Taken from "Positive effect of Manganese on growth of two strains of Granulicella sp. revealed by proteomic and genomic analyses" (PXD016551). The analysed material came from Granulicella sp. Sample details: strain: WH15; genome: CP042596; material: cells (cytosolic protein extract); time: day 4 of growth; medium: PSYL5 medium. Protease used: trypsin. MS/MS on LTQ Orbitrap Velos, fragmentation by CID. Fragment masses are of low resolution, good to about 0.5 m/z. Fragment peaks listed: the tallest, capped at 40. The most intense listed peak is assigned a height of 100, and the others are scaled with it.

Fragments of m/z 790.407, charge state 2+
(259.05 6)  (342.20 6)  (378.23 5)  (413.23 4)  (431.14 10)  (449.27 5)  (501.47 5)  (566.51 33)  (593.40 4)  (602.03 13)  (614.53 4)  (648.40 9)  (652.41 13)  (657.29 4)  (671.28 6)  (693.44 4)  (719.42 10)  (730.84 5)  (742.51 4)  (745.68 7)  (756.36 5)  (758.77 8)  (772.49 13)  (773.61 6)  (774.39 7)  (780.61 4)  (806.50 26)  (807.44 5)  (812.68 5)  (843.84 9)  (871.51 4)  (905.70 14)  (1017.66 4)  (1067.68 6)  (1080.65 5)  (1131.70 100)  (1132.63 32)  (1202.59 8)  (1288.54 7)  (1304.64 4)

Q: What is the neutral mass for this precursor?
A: First m/z − 1.00728, then × 2: 1578.799 Da.

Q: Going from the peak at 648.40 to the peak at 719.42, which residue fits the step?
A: Measured gap 71.02 versus residue mass 71.04: a match to alanine (A).

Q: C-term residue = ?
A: K, lysine.

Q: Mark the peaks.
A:
* 501.47 = y4
* 648.40 = y5 +M(ox)
* 719.42 = y6 +A
* 806.50 = y7 +S
* 905.70 = y8 +V
* 1131.70 = y10 +PE
* 566.51 = y10^2
* 1202.59 = y11 +A
* 602.03 = y11^2
* 652.41 = y12^2 +T
* 378.23 = b3 +EFT
* 449.27 = b4 +A
* 774.39 = b7 +PEV
* 1017.66 = y9-NH3
* 259.05 = b2-H2O
* 431.14 = b4-H2O
* 657.29 = b6-H2O
* 756.36 = b7-H2O
* 807.44 = y7+i
* 1132.63 = y10+i

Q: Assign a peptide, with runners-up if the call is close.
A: EFTAPEVSAM(ox)ILQK (very strong, 99%)

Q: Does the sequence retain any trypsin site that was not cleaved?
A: None were missed.